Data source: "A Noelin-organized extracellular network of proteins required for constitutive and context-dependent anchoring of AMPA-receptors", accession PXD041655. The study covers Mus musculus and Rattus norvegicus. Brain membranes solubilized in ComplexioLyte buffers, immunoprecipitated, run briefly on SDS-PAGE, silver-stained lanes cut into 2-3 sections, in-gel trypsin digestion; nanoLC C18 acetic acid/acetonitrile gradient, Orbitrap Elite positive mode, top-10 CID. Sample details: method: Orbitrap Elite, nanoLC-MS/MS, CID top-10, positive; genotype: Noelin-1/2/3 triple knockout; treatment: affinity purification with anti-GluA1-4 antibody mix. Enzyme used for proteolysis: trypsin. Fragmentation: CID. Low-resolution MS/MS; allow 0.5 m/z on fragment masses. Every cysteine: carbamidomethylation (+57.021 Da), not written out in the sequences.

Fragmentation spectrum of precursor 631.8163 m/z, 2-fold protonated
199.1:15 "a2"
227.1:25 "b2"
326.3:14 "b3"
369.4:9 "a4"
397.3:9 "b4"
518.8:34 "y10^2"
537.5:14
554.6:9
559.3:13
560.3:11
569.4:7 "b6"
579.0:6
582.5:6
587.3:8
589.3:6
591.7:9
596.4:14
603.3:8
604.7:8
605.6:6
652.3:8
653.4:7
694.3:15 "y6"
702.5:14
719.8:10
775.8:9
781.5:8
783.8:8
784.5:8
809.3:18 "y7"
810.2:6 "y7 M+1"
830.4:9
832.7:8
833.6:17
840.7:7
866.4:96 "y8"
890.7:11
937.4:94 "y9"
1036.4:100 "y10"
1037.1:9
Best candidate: ILVAGDS[Formyl]MDSVK
Probability: 25%
Other contenders: ILVAGDSMDS[Formyl]VK, 10%
These differ only in where the modification sits.